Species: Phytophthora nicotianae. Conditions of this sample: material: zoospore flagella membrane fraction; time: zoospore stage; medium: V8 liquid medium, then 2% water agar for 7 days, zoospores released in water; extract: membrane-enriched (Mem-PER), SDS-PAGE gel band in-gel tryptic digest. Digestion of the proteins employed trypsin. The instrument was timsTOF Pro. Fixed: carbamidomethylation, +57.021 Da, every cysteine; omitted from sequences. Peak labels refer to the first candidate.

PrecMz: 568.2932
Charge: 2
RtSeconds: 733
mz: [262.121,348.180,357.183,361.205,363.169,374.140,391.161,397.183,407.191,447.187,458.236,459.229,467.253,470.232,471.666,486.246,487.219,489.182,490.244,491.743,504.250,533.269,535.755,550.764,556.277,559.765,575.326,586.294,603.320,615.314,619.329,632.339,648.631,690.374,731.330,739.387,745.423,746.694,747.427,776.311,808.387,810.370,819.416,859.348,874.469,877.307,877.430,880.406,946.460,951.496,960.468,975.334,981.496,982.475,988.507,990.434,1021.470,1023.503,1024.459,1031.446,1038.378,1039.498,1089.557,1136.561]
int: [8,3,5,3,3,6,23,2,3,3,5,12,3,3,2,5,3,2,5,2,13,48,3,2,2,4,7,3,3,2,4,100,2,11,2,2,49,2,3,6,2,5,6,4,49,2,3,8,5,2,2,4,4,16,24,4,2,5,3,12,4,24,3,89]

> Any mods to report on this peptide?
No.

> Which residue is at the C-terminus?
K, that is, lysine.

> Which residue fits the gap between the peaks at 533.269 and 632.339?
Gap of 99.070 observed, consistent with residue mass 99.068 for valine (V).

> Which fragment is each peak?
262.121 b2 | 363.169 a3 | 374.140 b3-NH3 | 391.161 b3 | 458.236 y4-H2O | 486.246 y9-NH3^2 | 487.219 b4-NH3 | 504.250 b4 | 533.269 y5 | 586.294 b5-NH3 | 603.320 b5 | 615.314 y6-NH3 | 632.339 y6 | 745.423 y7 | 874.469 y8 | 988.507 y9

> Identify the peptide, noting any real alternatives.
FNEIVGQNSK
Chance of being right: 0.99
Other candidates: nothing close
Probable second peptide in the scan: PGYEAEETIK/2 at m/z 568.78, with 447.187 b4 | 619.329 y5 | 690.374 y6 | 776.311 b7 | 819.416 y7 | 982.475 y8 | 1039.498 y9